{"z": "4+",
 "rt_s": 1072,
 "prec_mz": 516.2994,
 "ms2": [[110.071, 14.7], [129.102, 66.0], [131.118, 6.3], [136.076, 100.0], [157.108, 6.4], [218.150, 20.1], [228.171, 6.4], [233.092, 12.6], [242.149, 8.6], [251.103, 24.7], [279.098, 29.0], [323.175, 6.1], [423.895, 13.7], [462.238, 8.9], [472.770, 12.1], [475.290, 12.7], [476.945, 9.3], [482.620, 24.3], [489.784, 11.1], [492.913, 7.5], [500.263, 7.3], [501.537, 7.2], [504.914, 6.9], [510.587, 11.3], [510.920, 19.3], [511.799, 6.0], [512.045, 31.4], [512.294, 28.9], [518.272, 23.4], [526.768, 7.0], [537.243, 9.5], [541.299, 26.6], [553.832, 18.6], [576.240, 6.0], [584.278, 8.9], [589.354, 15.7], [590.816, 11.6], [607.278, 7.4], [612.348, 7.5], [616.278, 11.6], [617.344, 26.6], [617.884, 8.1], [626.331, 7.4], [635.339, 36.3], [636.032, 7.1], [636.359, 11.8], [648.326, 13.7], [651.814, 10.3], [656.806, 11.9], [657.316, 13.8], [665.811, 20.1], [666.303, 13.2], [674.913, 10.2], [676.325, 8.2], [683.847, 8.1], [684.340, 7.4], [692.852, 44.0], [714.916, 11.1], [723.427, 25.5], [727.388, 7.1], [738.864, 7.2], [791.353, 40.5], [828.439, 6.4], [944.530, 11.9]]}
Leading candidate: RPYTVPNKKGTRLGRYR (0.90)
Chemical formula: C91H152N32O23; Theoretical neutral mass: 2061.1708 Da; Backbone bonds with an ion: 7 of 16; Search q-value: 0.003; Protein match: Proteasome subunit beta type-7 (PSMB7, Q99436); Organism: Homo sapiens; Order not fixed by the main ion series: P2-T4, P6-N7, G10-Y16
Interpreted peaks: [(136.076, "imm. Y"), (512.045, "precursor-NH3++++"), (512.294, "precursor-NH3++++ 13C"), (617.344, "b5+"), (723.427, "y12++"), (482.620, "y12+++"), (518.272, "b4+"), (553.832, "y9++"), (944.530, "b16++"), (489.784, "y8++"), (714.916, "y12-NH3++"), (617.884, "y10++"), (500.263, "b4-H2O+"), (636.032, "y16+++"), (828.439, "b7+"), (157.108, "y1-H2O+"), (511.799, "precursor-H2O++++")]

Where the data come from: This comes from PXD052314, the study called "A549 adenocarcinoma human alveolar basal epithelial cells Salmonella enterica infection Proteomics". The study's record names Escherichia coli and Homo sapiens. Experimental condition: strain: A549; material: cells. Take into account that no protease digestion was applied to these peptides. Note that the data were acquired on Orbitrap Exploris 480 with HCD fragmentation.